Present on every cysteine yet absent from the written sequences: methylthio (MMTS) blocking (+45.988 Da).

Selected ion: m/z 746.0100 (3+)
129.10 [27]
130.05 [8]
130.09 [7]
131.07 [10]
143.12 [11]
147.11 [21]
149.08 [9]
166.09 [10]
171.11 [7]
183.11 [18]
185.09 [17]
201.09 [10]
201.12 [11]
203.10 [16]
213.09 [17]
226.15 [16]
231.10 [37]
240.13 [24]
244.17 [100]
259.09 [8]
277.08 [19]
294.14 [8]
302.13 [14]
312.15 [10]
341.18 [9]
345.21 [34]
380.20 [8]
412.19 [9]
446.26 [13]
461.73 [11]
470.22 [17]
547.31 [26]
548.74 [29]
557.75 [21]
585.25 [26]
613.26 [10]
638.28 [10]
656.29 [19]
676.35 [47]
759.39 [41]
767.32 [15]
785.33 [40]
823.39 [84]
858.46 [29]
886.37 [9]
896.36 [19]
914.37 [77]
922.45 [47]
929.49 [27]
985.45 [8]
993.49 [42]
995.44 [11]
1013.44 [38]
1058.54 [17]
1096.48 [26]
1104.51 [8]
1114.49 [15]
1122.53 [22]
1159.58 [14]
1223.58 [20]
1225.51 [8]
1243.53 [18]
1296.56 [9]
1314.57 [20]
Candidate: (pyro)-QKTEDAEEVTEAVM(ox)ETTTPK
Reliability: 0.99
Calculated mass: 2235.0100 Da
Precursor mass error: -0.8 ppm
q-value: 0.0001
From protein: Uncharacterized protein (AXG93_4486s1110, A0A176W938)
Protein positions: 451-470
Organism: Marchantia polymorpha
Neutral mass: 2235.008 Da
Labelled peaks: y1+ (147.11), y2+ (244.17), y3+ (345.21), y4+ (446.26), y5+ (547.31), y6+ (676.35), y7+ (823.39), y7++ (412.19), y8+ (922.45), y8++ (461.73), y9+ (993.49), y10+ (1122.53), y11+ (1223.58), b2+ (240.13), b3+ (341.18), b4+ (470.22), b5+ (585.25), b6+ (656.29), b7+ (785.33), b8+ (914.37), b9+ (1013.44), b10+ (1114.49), b10++ (557.75), b11+ (1243.53), b12+ (1314.57), y1-H2O+ (129.10), y1-NH3+ (130.09), y2-H2O+ (226.15), y7-CH4SO+ (759.39), y7-CH4SO++ (380.20), y8-CH4SO+ (858.46), y9-CH4SO+ (929.49), y10-CH4SO+ (1058.54), y11-CH4SO+ (1159.58), b6-H2O+ (638.28), b7-H2O+ (767.32), b8-H2O+ (896.36), b9-H2O+ (995.44), b10-H2O+ (1096.48), b10-H2O++ (548.74), b11-H2O+ (1225.51), b11-H2O++ (613.26), b12-H2O+ (1296.56), a9+ (985.45), AV-CO internal (143.12), AV internal (171.11), VT-H2O internal (183.11), TT-H2O internal (185.09), AE internal (201.09), VT internal (201.12), TT internal (203.10), TE-H2O internal (213.09), TE internal (231.10), EE internal (259.09), M(ox)E internal (277.08), TEA internal (302.13)

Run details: The material is from Marchantia polymorpha. Proteins were subjected to digestion with trypsin. Acquisition details: instrument Orbitrap Exploris 480, fragmentation HCD.